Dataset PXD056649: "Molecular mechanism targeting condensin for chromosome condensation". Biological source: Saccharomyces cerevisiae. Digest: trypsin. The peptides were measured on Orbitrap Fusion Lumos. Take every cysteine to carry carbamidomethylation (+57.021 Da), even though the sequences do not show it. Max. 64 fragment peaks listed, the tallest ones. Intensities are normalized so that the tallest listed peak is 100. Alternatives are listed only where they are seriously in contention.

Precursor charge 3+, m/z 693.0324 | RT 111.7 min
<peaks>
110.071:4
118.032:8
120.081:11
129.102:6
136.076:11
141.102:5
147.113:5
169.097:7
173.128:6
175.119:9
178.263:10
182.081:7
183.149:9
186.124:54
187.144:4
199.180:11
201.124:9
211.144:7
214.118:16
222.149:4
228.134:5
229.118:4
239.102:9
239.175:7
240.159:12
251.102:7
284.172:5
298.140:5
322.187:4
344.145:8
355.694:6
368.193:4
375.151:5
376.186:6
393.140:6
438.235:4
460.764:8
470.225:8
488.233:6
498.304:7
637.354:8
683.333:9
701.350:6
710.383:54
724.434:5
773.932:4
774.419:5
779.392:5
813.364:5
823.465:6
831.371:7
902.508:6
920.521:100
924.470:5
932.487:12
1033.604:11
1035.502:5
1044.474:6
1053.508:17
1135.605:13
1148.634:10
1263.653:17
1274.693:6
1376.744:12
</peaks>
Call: NVTADSILDDLPLPDLTHK
Probability correct: 99%
Could also be: none close
Modifications: none
Chemical formula: C91H149N23O32
Precursor error: +0.7 ppm
Bond coverage: 11 of 18
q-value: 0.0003
Measured neutral mass: 2076.075 Da
Order not shown by the fragments: N1-V2, T3-I7, P14-D15, L16-T17
Interpreted peaks: 110.071 is immonium H | 129.102 is y1-H2O | 147.113 is y1 | 173.128 is internal VT-CO | 183.149 is internal LP-CO | 186.124 is a2 | 201.124 is internal VT | 211.144 is internal LP | 214.118 is b2 | 229.118 is internal LD | 284.172 is y2 | 298.140 is b3-NH3 | 344.145 is internal LDD | 355.694 is y6(2+) | 368.193 is b4-H2O | 375.151 is internal TADS | 460.764 is y8(2+) | 498.304 is y4 | 637.354 is internal PLPDLT | 683.333 is b7-H2O | 701.350 is b7 | 710.383 is y6 | 823.465 is y7 | 902.508 is y8-H2O | 920.521 is y8 | 932.487 is y17(2+) | 1033.604 is y9 | 1148.634 is y10 | 1263.653 is y11 | 1376.744 is y12